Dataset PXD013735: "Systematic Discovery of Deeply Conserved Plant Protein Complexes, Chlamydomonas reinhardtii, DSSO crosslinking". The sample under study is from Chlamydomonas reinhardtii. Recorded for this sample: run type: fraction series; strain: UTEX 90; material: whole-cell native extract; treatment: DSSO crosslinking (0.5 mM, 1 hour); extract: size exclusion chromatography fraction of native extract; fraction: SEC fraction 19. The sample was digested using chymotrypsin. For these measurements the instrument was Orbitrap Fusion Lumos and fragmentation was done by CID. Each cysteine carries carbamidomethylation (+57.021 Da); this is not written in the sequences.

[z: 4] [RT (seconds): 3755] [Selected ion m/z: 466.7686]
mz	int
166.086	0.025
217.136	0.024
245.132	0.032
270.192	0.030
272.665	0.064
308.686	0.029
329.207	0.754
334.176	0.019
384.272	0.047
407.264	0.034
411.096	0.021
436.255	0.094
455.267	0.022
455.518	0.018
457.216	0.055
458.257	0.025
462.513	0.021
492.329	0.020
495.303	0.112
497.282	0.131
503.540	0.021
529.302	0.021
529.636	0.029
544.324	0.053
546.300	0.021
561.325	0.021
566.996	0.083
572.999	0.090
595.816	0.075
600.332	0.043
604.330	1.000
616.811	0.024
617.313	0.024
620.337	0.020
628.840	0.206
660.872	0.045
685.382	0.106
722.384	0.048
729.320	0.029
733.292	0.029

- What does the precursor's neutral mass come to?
  Applying (m/z − 1.00728) × 4 yields 1863.045 Da.

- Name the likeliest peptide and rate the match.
  RLPQLGGRDVDLHKLF (confidence 99%)

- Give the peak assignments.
  166.086 [y1], 270.192 [b2], 272.665 [y4++], 329.207 [y5++], 407.264 [y3], 436.255 [y7++], 462.513 [parent-NH3++++], 492.329 [int LHKL], 495.303 [b4], 497.282 [b9++], 529.302 [b14+++], 529.636 [b14+++ isotope], 544.324 [y4], 566.996 [b15+++], 595.816 [b11-NH3++], 600.332 [y10++], 604.330 [b11++], 628.840 [y11++], 660.872 [b12++], 685.382 [y12++]

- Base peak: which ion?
  m/z 604.330: b11++, the first 11 residues (RLPQLGGRDVD), charge 2+.